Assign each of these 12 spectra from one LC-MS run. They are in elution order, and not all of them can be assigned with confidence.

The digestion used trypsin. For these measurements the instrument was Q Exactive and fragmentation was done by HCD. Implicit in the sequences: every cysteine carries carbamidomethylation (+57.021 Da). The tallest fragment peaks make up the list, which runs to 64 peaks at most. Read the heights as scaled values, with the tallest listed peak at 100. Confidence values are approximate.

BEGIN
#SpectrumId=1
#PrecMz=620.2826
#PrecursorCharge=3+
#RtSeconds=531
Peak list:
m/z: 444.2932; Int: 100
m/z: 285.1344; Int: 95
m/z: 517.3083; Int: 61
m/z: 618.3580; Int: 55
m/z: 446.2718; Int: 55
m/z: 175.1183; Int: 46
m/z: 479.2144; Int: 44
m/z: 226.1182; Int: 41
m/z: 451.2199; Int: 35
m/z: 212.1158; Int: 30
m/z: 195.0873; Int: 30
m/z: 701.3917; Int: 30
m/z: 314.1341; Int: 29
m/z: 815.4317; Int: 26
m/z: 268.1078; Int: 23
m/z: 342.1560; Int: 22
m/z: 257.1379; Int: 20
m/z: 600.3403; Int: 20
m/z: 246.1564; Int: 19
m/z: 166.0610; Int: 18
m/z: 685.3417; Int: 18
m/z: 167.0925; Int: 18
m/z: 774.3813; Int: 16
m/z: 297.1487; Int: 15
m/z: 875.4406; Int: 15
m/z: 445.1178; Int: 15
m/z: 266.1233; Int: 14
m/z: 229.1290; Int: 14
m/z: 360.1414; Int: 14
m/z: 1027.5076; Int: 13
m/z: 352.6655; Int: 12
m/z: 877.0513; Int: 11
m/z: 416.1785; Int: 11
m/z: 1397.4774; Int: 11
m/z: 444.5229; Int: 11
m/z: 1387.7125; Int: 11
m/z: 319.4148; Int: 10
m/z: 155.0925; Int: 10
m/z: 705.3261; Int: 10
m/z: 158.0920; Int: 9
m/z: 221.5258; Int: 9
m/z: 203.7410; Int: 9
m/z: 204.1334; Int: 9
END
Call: no peptide assigned

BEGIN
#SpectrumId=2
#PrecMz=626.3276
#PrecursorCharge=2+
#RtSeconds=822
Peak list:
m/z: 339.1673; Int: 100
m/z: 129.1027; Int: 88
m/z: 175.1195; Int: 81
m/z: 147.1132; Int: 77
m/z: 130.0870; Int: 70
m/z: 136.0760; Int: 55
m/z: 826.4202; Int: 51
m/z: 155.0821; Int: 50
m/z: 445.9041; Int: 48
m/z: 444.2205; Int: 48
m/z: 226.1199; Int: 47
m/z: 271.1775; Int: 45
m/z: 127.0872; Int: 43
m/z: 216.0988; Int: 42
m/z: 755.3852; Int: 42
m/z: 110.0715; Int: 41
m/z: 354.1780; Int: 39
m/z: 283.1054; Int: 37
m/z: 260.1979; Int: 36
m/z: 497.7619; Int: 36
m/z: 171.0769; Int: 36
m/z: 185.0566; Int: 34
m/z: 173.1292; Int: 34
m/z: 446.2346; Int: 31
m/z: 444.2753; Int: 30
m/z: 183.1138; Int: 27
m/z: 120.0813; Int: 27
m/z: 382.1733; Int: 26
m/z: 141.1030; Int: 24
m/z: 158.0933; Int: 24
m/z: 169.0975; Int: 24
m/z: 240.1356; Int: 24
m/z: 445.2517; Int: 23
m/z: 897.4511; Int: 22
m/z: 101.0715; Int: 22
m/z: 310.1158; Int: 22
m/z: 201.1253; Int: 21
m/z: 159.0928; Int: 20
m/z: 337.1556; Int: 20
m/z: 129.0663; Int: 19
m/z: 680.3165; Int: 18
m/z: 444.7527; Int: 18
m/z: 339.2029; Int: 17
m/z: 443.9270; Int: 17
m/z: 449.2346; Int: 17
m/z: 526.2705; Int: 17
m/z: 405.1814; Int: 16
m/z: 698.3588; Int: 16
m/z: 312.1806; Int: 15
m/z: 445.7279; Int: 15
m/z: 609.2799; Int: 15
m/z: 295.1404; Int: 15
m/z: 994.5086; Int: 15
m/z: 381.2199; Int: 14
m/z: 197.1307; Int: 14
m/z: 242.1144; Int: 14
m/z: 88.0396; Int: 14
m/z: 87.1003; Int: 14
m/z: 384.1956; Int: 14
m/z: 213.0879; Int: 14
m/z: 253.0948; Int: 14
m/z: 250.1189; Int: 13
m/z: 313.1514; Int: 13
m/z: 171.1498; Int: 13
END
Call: no peptide assigned

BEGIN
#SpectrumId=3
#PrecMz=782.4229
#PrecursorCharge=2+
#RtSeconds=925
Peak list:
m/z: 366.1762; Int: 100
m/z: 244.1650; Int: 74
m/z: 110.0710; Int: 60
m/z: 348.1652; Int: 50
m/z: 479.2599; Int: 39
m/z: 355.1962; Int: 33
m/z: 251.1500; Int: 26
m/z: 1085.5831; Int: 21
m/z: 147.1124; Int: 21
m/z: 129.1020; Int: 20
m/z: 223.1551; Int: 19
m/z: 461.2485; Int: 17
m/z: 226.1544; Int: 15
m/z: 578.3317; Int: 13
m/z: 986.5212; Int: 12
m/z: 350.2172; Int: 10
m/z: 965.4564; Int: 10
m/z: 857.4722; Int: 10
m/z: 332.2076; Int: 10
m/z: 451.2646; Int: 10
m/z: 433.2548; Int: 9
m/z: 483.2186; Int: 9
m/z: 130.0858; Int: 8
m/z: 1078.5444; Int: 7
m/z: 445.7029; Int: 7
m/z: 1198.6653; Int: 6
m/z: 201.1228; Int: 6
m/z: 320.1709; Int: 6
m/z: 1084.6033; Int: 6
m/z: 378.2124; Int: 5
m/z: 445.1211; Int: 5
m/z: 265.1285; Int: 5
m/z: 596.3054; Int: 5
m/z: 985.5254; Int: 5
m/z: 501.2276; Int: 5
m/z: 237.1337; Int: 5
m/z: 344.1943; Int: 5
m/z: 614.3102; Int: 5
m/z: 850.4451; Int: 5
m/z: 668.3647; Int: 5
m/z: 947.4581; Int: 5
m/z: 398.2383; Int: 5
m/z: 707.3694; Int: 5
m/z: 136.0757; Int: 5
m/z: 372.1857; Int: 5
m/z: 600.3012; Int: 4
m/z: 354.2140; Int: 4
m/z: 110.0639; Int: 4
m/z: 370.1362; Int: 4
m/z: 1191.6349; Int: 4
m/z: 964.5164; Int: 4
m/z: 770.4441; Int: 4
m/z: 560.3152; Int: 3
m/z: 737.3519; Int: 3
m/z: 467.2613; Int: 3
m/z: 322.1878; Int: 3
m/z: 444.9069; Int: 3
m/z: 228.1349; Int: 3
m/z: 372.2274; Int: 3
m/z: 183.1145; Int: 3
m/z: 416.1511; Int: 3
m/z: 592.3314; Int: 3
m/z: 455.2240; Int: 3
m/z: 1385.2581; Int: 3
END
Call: LLDHSLQIDVGEPK
How sure: 0.60
Alternative assignments: something else - 0.40
Marked peaks:
m/z 366.1762: internal LDH
m/z 244.1650: y2
m/z 110.0710: imm(H)
m/z 479.2599: b4
m/z 355.1962: y3-H2O
m/z 1085.5831: y10
m/z 147.1124: y1
m/z 129.1020: y1-H2O
m/z 461.2485: b4-H2O
m/z 226.1544: y2-H2O
m/z 451.2646: a4
m/z 130.0858: y1-NH3
m/z 1191.6349: b11

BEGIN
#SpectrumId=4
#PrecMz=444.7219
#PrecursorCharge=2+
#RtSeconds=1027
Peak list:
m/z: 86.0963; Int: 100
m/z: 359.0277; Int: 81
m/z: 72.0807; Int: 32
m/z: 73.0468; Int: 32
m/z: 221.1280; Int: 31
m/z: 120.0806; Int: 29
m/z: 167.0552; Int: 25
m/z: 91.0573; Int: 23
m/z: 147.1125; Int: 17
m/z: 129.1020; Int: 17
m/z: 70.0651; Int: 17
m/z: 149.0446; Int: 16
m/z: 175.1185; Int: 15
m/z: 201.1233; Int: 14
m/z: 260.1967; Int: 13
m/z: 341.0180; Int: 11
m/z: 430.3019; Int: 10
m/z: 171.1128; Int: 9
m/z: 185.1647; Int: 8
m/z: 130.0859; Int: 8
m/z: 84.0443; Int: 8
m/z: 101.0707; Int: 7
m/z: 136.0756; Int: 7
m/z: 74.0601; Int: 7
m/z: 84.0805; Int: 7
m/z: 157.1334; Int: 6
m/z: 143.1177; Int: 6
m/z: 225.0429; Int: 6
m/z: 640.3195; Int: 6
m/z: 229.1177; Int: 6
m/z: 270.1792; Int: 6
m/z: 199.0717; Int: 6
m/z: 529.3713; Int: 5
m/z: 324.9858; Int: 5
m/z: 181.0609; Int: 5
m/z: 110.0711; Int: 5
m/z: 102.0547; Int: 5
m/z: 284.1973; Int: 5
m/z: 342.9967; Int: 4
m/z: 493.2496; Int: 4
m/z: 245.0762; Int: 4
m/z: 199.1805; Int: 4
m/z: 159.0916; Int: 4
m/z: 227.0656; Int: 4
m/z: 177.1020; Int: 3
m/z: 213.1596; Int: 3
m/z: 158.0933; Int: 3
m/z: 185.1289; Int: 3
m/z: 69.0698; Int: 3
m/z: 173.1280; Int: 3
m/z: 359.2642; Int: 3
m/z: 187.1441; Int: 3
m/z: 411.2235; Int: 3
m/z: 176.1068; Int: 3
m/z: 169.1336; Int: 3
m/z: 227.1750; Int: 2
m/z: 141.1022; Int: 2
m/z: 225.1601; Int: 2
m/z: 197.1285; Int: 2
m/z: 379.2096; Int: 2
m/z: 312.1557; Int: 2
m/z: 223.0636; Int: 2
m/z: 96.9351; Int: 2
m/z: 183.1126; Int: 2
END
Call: TFFNGFR
How sure: 0.65
Alternative assignments: something else - 0.35
Marked peaks:
m/z 221.1280: a2
m/z 120.0806: imm(F)
m/z 175.1185: y1
m/z 74.0601: a1
m/z 640.3195: y5
m/z 493.2496: y4
m/z 158.0933: y1-NH3
m/z 379.2096: y3
m/z 312.1557: y5-NH3²⁺

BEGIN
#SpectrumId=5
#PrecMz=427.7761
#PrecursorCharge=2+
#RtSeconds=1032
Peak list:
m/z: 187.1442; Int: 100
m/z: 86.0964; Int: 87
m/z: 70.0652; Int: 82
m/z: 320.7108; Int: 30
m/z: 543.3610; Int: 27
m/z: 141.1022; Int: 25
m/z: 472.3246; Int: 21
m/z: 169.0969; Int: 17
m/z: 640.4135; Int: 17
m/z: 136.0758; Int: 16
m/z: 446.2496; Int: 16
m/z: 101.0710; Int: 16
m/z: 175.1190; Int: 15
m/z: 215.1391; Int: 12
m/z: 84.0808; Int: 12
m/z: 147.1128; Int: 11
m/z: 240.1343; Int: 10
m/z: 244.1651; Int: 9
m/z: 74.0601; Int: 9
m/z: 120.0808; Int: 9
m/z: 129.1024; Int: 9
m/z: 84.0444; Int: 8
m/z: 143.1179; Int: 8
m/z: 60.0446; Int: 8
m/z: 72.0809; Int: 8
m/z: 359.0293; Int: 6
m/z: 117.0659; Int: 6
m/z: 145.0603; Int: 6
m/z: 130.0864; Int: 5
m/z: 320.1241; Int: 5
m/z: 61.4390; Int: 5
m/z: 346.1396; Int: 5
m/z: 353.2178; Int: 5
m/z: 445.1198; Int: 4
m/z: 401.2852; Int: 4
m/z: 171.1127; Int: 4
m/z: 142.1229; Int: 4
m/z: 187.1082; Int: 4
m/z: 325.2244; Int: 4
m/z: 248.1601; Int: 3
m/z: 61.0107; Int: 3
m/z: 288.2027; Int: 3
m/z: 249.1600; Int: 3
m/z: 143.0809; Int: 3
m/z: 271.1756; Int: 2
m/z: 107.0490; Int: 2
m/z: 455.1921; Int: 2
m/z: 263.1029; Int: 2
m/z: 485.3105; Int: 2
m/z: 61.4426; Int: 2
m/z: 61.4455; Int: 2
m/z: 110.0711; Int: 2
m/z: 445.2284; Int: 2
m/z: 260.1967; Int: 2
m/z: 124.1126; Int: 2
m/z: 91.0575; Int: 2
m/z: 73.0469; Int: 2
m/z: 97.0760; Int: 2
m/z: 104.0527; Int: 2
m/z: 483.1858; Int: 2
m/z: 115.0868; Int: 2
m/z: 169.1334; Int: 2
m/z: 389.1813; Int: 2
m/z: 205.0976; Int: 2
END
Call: TIPIAALR
How sure: 0.30
Alternative assignments: something else - 0.70
Marked peaks:
m/z 187.1442: a2
m/z 86.0964: imm(L/I)
m/z 70.0652: imm(P)
m/z 320.7108: y6²⁺
m/z 543.3610: y5
m/z 640.4135: y6
m/z 175.1190: y1
m/z 215.1391: b2
m/z 74.0601: a1
m/z 353.2178: internal PIAA
m/z 288.2027: y2
m/z 143.0809: internal AA
m/z 271.1756: y2-NH3
m/z 115.0868: internal AA-CO

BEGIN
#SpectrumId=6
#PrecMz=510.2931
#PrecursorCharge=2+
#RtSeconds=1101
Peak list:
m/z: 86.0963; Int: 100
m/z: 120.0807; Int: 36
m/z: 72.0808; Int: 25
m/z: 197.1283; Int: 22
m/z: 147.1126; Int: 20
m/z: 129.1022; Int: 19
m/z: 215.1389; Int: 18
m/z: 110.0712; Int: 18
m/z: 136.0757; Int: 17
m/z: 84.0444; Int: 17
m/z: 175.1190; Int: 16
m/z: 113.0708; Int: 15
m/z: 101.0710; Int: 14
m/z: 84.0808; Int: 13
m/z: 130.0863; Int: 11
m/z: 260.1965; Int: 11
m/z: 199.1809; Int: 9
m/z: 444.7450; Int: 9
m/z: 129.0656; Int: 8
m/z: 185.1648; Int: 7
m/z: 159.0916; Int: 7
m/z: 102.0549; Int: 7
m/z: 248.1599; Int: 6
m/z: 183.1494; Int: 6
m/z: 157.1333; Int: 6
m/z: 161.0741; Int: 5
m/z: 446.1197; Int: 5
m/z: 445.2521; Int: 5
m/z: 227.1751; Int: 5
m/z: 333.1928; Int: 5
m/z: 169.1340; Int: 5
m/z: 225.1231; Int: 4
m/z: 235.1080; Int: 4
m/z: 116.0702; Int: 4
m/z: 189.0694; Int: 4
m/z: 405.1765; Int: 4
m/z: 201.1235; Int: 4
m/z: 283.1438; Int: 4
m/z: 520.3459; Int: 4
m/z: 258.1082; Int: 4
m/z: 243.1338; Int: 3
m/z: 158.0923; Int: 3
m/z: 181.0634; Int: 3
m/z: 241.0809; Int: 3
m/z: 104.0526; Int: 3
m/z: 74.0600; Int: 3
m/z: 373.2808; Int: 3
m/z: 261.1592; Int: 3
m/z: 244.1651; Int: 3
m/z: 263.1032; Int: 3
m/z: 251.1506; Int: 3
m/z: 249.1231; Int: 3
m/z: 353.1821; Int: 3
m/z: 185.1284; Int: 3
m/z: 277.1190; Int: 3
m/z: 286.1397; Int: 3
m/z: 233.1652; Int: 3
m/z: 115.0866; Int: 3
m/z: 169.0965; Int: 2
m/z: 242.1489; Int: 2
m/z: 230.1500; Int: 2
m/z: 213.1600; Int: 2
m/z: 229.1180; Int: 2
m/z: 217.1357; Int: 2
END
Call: EIQEFILK
How sure: 0.70
Alternative assignments: something else - 0.30
Marked peaks:
m/z 86.0963: imm(L/I)
m/z 120.0807: imm(F)
m/z 147.1126: y1
m/z 129.1022: y1-H2O
m/z 215.1389: a2
m/z 84.0444: imm(E-H2O)
m/z 101.0710: imm(Q)
m/z 84.0808: imm(K-NH3)
m/z 130.0863: y1-NH3
m/z 260.1965: y2
m/z 102.0549: a1
m/z 225.1231: b2-H2O
m/z 405.1765: internal QEF
m/z 520.3459: y4
m/z 243.1338: b2
m/z 373.2808: y3
m/z 353.1821: b3-H2O

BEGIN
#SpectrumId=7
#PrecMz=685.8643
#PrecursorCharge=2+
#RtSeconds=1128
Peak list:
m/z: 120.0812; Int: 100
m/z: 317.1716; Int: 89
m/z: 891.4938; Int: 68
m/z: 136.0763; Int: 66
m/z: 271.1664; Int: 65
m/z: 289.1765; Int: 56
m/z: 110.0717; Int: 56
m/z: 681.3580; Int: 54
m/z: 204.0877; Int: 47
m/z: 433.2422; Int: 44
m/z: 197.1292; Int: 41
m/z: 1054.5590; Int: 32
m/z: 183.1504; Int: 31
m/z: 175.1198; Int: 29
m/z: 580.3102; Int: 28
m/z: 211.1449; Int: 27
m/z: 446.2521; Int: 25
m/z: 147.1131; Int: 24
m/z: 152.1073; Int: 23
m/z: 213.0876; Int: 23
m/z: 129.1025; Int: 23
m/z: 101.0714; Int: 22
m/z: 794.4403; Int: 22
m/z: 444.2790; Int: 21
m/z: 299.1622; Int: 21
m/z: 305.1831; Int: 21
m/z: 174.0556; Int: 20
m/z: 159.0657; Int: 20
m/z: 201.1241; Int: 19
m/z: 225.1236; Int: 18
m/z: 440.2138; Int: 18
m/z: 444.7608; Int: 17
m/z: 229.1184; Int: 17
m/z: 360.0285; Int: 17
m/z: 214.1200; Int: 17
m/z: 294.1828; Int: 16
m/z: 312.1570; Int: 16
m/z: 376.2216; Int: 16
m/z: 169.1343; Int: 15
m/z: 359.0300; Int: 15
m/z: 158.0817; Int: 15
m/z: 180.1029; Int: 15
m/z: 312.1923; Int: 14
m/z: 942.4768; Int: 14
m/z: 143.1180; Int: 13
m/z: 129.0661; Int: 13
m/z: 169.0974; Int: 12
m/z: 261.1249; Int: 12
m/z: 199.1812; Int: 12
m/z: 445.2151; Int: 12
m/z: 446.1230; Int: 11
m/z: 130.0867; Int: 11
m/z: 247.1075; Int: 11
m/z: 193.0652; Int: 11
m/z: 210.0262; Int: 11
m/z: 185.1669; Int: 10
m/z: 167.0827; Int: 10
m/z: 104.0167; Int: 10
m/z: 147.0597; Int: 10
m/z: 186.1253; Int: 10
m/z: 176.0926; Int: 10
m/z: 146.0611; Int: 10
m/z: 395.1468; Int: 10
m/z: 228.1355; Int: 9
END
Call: no confident match

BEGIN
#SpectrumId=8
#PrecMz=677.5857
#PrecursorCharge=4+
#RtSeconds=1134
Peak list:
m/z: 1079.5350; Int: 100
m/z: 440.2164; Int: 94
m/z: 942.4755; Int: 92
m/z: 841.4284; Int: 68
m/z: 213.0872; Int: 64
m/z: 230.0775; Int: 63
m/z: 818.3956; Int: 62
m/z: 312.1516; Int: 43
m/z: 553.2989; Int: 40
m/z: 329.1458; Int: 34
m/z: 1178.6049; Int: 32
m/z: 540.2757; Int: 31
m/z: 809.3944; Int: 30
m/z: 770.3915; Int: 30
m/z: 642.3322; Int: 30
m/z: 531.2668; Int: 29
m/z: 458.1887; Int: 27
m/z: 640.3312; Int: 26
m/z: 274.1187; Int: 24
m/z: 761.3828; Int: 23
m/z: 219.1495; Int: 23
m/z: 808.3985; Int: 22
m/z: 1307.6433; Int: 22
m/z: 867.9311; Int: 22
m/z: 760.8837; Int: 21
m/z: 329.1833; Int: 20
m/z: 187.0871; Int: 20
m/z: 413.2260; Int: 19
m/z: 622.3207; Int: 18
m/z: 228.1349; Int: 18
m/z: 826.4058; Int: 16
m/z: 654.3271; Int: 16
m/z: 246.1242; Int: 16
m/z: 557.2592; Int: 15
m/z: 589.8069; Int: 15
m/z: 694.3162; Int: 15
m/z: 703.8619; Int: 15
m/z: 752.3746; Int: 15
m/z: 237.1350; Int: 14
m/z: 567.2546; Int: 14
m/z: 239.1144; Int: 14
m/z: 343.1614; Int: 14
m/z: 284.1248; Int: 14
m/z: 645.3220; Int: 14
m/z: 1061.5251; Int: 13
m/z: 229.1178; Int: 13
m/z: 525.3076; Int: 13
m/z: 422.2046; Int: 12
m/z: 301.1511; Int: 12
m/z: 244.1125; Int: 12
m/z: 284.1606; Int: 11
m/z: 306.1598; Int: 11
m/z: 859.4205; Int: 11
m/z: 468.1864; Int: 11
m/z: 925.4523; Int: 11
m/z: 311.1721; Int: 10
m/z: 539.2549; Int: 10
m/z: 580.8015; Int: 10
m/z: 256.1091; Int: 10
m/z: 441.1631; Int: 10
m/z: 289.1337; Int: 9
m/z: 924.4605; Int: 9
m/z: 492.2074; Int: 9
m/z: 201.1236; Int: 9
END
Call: no peptide assigned

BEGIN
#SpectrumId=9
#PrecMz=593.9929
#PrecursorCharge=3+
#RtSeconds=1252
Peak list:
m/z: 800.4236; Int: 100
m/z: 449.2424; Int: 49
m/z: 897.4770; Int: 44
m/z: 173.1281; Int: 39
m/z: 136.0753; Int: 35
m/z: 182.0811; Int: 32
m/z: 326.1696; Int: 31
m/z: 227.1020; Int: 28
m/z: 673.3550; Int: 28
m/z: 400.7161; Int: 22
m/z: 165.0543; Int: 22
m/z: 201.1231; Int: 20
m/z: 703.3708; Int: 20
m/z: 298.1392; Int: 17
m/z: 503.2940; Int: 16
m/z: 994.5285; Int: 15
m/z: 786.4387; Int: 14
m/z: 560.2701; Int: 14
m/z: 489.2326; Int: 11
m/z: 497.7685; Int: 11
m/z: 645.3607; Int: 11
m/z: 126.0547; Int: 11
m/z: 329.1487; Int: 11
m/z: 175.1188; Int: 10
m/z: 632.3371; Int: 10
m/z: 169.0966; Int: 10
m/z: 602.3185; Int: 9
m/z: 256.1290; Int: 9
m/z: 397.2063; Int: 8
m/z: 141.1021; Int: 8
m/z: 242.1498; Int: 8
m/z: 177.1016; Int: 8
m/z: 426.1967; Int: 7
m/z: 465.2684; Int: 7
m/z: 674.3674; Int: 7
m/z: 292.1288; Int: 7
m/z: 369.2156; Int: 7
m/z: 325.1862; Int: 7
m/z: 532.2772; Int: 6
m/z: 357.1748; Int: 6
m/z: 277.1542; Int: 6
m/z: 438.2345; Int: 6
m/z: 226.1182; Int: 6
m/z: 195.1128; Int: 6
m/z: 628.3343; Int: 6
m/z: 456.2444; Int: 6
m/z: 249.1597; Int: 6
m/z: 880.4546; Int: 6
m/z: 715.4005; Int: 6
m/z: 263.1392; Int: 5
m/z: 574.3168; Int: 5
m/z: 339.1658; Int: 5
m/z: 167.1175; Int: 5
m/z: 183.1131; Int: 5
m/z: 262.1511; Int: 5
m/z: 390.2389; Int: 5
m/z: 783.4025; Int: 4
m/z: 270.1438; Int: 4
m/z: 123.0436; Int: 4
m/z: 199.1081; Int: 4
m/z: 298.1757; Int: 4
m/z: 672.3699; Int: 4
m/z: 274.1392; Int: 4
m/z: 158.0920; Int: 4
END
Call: no reliable match
Seems to contain ions of: APQVYILPPPAEQLSR (3+), giving b2 169.0966, y1 175.1188, y2 262.1511, y4 503.2940, y5 632.3371, b6 672.3699, y6 703.3708, y7 800.4236, y8 897.4770, y9 994.5285

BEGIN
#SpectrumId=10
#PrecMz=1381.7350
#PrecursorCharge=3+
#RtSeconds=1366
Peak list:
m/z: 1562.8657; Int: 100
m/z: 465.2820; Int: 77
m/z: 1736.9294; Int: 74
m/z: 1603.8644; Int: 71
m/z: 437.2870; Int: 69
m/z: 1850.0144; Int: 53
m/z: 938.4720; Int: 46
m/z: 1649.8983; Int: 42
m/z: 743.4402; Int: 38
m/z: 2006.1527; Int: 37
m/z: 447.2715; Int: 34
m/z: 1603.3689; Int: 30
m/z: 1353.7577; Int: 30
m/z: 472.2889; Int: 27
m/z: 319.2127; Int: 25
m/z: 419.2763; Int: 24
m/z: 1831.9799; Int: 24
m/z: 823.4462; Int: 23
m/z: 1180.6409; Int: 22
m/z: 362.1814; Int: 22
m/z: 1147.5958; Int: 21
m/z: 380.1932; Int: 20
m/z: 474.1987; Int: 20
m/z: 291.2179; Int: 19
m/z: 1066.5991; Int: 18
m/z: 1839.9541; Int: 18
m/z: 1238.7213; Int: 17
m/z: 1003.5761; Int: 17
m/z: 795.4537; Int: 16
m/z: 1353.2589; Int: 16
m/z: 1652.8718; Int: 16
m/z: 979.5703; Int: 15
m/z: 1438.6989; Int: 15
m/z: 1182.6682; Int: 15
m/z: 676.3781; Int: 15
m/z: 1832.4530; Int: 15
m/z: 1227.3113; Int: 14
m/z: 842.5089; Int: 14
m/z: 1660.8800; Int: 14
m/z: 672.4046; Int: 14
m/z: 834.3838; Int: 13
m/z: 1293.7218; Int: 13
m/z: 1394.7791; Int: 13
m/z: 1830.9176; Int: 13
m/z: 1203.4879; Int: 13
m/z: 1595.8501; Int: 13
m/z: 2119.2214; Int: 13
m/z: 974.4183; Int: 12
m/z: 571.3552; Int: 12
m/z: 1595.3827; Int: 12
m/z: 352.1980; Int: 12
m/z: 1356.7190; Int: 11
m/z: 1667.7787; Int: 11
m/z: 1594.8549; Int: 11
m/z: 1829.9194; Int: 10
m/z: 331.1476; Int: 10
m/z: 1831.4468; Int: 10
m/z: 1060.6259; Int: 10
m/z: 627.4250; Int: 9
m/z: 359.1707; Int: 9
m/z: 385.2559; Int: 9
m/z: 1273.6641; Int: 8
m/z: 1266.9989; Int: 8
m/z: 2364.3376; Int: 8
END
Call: none found

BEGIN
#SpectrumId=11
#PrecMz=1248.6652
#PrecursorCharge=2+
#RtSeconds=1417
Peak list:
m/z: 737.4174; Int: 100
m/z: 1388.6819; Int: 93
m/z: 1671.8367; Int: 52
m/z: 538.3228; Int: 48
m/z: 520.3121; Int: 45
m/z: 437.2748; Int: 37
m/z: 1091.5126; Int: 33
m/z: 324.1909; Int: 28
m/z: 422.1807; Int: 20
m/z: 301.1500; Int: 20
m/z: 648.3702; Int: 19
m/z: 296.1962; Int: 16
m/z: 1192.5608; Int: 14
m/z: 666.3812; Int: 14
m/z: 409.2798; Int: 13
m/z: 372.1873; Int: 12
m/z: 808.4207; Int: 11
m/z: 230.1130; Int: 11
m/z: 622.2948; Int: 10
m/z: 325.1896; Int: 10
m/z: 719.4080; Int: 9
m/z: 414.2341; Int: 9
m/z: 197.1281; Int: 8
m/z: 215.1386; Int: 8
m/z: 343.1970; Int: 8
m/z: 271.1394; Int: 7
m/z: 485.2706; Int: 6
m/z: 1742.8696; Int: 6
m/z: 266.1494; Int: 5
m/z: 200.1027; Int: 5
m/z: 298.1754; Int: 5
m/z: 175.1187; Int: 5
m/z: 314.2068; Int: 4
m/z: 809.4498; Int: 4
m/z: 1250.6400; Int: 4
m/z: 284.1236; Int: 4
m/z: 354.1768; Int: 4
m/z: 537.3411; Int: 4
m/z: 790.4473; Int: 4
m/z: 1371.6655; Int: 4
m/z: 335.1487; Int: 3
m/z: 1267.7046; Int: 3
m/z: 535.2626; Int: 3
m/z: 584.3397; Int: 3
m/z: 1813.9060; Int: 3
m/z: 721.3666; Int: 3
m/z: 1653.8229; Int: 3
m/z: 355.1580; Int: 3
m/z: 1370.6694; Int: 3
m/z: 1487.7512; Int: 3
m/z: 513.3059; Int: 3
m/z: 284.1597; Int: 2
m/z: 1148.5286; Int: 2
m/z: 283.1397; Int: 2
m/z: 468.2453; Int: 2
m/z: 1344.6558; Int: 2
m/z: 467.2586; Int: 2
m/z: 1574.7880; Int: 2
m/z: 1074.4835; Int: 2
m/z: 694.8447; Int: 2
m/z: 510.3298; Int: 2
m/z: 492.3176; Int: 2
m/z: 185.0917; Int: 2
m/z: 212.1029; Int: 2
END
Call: no confident match

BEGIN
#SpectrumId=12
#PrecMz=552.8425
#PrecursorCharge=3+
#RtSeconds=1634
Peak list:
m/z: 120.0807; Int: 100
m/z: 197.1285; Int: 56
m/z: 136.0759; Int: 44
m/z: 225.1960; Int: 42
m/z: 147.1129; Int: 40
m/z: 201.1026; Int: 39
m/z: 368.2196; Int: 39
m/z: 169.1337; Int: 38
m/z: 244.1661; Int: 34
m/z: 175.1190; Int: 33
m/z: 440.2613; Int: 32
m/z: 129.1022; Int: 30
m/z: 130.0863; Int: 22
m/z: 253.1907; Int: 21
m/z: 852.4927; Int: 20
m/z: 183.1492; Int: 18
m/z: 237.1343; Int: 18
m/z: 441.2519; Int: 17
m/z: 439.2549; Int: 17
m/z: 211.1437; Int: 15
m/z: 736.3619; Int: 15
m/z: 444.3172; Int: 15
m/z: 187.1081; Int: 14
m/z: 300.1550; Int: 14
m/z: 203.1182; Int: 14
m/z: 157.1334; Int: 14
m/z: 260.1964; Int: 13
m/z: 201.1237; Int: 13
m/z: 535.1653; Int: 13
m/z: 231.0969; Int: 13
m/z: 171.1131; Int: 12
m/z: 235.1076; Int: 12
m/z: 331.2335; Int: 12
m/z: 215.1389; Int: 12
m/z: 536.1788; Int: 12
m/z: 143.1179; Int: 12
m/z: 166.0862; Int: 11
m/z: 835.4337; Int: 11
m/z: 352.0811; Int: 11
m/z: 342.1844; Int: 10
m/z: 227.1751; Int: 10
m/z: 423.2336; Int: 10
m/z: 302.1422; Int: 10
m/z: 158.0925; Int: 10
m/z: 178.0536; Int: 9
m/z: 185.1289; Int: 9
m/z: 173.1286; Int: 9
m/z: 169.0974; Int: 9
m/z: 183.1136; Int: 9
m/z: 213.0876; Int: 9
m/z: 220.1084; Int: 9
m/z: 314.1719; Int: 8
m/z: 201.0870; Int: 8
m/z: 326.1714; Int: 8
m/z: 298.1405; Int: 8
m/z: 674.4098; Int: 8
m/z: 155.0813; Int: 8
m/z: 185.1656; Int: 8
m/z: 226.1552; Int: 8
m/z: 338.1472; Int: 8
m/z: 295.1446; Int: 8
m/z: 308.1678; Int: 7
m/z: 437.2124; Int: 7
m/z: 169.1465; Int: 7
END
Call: no reliable match